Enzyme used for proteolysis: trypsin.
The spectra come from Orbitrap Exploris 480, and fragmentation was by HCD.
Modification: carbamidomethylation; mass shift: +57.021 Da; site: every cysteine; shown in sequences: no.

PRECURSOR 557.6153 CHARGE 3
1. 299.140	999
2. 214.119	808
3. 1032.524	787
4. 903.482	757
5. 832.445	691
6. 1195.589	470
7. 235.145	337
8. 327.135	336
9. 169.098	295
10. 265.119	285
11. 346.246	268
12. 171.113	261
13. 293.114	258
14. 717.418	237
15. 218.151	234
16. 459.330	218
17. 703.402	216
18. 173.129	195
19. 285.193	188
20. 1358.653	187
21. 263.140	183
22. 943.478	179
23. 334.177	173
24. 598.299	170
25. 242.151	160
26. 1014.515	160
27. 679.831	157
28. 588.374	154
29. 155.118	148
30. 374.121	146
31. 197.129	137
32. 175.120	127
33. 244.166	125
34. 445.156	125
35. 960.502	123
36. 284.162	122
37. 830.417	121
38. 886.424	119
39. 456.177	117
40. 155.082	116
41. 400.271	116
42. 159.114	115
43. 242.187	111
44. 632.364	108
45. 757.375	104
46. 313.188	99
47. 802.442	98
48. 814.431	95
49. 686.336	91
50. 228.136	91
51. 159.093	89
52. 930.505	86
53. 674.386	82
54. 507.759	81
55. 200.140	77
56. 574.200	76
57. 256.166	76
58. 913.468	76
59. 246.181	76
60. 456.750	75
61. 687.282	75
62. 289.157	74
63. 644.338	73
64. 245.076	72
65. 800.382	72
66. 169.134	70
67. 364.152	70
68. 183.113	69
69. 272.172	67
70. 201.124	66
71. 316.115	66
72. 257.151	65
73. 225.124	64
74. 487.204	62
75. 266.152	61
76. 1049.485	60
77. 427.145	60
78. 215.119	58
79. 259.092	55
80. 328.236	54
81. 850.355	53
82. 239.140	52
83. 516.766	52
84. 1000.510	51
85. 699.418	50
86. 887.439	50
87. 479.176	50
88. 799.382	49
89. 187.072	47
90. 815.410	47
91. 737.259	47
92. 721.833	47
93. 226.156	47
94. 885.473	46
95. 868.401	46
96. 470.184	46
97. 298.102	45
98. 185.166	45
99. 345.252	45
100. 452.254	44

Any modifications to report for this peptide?
No, none.

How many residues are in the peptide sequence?
It has 15 residues.

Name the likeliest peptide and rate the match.
1) AAAVYYEADEELKAK [99%]

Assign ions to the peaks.
218.151 [y2], 346.246 [y3], 459.330 [y4], 588.374 [y5], 717.418 [y6], 832.445 [y7], 903.482 [y8], 1032.524 [y9], 516.766 [y9 2+], 1195.589 [y10], 598.299 [y10 2+], 1358.653 [y11], 679.831 [y11 2+], 214.119 [b3], 313.188 [b4], 200.140 [y2-H2O], 201.124 [y2-NH3], 328.236 [y3-H2O], 814.431 [y7-H2O], 815.410 [y7-NH3], 885.473 [y8-H2O], 1014.515 [y9-H2O], 507.759 [y9-H2O 2+], 285.193 [a4], 242.151 [internal AAV], 298.102 [internal EAD-H2O], 316.115 [internal EAD], 334.177 [internal AVY], 364.152 [internal YEA], 374.121 [internal DEE], 445.156 [internal EADE], 456.177 [internal YYE], 479.176 [internal YEAD], 487.204 [internal DEEL]

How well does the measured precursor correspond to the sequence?
Using the theoretical m/z of 557.6139, one obtains an error of +2.5 ppm.

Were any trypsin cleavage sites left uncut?
1 skipped, after K13.

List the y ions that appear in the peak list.
y2, y3, y4, y5, y6, y7, y8, y9, y10 and y11.